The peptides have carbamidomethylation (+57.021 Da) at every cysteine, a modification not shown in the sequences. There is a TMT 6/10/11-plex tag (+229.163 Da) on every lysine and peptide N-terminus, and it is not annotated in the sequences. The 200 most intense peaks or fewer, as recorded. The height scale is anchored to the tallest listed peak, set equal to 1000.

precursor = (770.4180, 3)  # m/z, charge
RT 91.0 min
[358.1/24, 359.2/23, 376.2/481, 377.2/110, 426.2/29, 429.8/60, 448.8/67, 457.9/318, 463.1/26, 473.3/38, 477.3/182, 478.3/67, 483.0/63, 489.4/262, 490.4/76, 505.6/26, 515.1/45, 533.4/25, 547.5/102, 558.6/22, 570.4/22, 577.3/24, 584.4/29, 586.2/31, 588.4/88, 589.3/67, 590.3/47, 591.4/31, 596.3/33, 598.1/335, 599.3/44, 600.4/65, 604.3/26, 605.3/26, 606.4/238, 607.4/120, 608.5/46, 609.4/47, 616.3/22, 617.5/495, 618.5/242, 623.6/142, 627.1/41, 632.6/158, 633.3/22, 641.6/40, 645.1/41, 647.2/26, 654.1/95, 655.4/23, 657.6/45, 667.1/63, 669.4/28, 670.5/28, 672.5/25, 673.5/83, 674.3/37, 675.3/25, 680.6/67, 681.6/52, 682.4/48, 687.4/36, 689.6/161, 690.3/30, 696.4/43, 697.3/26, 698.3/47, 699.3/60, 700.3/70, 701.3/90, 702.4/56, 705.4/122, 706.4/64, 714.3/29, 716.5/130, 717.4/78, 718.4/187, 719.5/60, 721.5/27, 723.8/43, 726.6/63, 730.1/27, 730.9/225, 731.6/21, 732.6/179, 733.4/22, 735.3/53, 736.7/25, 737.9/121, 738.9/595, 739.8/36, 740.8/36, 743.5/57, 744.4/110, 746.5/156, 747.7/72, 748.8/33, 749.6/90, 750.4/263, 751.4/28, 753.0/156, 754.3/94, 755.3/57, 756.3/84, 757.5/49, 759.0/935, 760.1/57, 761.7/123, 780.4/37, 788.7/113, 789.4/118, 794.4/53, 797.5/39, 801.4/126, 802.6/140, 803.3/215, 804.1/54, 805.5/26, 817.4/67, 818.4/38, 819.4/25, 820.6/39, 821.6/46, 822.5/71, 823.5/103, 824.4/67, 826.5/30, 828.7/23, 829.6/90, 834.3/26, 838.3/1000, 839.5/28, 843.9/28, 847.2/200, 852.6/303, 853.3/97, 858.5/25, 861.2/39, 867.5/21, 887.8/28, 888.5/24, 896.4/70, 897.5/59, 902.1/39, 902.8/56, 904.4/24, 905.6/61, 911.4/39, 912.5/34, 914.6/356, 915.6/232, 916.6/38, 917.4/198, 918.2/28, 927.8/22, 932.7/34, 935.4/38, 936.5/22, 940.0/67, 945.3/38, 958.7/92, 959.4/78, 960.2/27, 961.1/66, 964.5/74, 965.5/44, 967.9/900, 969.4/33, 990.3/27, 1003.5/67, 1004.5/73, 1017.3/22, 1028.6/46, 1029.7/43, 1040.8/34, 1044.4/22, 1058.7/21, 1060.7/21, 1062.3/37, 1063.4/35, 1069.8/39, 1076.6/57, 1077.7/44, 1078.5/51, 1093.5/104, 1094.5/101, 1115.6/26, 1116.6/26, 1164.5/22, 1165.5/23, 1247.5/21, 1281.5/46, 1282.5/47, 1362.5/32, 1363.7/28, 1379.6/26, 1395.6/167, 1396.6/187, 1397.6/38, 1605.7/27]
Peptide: NESLQYETSNPTVQLK
Match confidence: 0.99
PTMs: only the fixed ones; Molecular formula: C95[13C]8H167N23[15N]2O34; Intensity explained: 29%; Protein match: Ligand-dependent nuclear receptor corepressor-like protein (LCORL, Q8N3X6); Residues: 398-413; Precursor neutral mass: 2308.232 Da; Order taken from the database: N1-E2, S3-Q5
Identified fragments: 376.2 is y1, 377.2 is y1 isotope, 457.9 is y6^2+, 473.3 is b2, 489.4 is y2, 490.4 is y2 isotope, 598.1 is b8^2+, 617.5 is y3, 618.5 is y3 isotope, 673.5 is y10^2+ or b4, 716.5 is y4, 717.4 is y4 isotope, 737.9 is b11-H2O^2+, 801.4 is b5, 817.4 is y5, 818.4 is y5 isotope, 847.2 is b13^2+, 914.6 is y6, 915.6 is y6 isotope, 964.5 is b6, 965.5 is b6 isotope, 967.9 is b15^2+, 1028.6 is y7, 1093.5 is b7, 1115.6 is y8, 1281.5 is b9, 1395.6 is b10

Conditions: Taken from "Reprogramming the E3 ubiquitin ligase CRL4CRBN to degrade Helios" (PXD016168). Sample species: Homo sapiens. Experimental condition: run type: fraction series; strain: Jurkat; material: cells; health: T-cell acute lymphoblastic leukemia cell line; time: 4 hours; tmt channels: vehicle (DMSO) x3, ALV1 1 µM, ALV2 1 µM; fraction: 2. Protein digestion was performed with trypsin. Instrument = Orbitrap Fusion Lumos; fragmentation = CID. The fragment scans are low resolution (about ±0.5 m/z).